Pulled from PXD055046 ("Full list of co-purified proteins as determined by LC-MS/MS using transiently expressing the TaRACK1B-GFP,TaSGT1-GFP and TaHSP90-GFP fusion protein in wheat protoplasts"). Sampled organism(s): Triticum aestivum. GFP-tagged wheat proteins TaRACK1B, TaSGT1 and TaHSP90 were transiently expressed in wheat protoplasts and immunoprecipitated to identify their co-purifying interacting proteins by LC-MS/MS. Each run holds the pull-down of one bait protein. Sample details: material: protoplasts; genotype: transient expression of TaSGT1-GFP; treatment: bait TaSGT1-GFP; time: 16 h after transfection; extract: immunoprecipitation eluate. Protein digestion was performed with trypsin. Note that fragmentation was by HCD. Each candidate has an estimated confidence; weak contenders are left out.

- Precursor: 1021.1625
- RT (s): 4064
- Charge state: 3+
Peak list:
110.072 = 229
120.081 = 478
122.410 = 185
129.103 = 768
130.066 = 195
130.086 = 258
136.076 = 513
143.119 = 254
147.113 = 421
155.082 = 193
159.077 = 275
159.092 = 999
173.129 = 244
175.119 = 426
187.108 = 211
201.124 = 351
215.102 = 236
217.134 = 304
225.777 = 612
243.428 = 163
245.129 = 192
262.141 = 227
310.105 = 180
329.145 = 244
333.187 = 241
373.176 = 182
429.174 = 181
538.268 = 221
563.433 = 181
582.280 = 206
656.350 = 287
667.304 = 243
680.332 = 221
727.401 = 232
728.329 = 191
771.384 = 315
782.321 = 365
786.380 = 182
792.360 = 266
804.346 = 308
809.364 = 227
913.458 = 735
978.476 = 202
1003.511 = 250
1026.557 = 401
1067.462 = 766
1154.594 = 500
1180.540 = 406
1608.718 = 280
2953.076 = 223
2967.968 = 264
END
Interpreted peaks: 147.113 y1, 262.141 y2, 667.304 y5, 782.321 y6, 1067.462 y9, 1180.540 y10, 1608.718 y14, 656.350 b6, 771.384 b7, 913.458 b9, 1026.557 b10, 1154.594 b11, 727.401 b13^2, 129.103 y1-18, 130.086 y1-17, 373.176 y3-18, 187.108 internal-VD-28, 215.102 internal-VD, 429.174 internal-DANQ, 120.081 F immonium, 159.092 W immonium
Assignment: KIEDAVDAAIQWLDANQLGEVDEFEDK (prob. 0.90)
Cleavages seen: 12 of 26; Neutral mass: 3060.466 Da; Order not fixed by the main ion series: K1-V6, W12-L13, D14-Q17, G19-V21, E23-E25